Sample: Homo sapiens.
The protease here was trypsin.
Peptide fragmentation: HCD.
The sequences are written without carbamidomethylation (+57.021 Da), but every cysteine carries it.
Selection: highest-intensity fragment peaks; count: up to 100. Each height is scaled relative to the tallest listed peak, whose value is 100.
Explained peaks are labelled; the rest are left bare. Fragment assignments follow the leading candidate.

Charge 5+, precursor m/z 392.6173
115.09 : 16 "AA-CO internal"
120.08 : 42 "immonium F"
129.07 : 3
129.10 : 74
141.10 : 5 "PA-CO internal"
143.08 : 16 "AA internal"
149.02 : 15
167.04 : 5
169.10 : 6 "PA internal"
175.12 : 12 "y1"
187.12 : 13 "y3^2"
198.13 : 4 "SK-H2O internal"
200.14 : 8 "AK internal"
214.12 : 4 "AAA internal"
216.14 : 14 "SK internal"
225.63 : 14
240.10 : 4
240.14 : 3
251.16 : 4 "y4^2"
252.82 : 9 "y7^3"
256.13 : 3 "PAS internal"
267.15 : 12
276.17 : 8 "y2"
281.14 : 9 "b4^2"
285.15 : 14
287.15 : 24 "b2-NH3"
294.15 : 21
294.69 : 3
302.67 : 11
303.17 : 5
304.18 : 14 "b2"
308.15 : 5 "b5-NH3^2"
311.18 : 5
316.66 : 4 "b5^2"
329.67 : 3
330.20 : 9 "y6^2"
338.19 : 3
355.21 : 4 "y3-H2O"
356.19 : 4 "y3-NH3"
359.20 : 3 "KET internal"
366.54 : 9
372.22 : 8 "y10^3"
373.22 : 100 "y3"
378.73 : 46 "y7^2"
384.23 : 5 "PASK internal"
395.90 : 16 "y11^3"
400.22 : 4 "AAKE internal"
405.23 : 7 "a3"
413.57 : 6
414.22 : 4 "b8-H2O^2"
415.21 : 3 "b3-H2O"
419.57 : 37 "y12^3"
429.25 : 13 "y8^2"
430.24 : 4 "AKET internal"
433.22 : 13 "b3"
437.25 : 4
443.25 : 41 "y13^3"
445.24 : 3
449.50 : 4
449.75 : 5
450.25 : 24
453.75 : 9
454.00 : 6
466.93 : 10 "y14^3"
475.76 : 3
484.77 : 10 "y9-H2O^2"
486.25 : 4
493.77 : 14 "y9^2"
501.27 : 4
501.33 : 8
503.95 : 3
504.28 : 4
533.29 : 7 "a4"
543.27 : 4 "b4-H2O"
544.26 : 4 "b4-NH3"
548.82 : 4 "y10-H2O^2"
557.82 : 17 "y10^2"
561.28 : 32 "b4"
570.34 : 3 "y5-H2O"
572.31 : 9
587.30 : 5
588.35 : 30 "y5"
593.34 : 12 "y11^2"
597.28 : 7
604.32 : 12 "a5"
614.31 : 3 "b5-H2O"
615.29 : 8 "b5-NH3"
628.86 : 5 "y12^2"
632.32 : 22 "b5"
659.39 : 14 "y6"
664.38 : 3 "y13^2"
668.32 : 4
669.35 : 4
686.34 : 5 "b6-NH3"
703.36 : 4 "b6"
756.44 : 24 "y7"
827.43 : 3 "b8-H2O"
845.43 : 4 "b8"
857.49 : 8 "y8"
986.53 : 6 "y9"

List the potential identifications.
1. FREQAAAAKETPASKPTR (confidence 0.99)

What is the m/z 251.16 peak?
mz=251.16; ion=y4^2; description=the last 4 residues (KPTR), charge 2+

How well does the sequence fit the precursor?
Taking 392.6140 as the calculated m/z, the error equals +8.5 ppm.

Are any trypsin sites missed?
2: after R2 and K9.